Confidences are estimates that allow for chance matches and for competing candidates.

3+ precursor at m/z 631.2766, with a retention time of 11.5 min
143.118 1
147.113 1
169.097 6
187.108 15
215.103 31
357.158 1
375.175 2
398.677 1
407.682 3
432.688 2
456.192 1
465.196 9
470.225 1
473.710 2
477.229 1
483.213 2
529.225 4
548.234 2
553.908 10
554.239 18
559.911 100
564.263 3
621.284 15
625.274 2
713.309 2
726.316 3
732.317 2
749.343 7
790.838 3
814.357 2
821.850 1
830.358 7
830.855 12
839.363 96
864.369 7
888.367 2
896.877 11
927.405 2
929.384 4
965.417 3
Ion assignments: y1 +K 147.113, y4 +NSE 477.229, y5 +S 564.263, y6 +G 621.284, y7 +Q 749.343, y7²⁺ 375.175, y8 +D 864.369, y8²⁺ 432.688, y9 +T 965.417, y9²⁺ 483.213, y13²⁺ 726.316, y14²⁺ +E 790.838, y15²⁺ +P 839.363, y15³⁺ 559.911, y16²⁺ +D 896.877, b2 +VD 215.103, b8 927.405, y7-NH3 732.317, y15-H2O²⁺ 830.358, y15-NH3²⁺ 830.855, y16-NH3²⁺ 888.367, a2 187.108, parent-H2O³⁺ 625.274, int. DPEK 470.225, int. PEKDNE 713.309
Best hit: VDPEKDNETDQGSNSEK, probability 99%
Modified residues: none; Cleavages seen: 11 of 16; Order taken from the database: K5-E8, N14-E16

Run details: Sample details: run type: standard. Spectra were acquired by HCD fragmentation. No biological sample was used; the peptides were synthesised.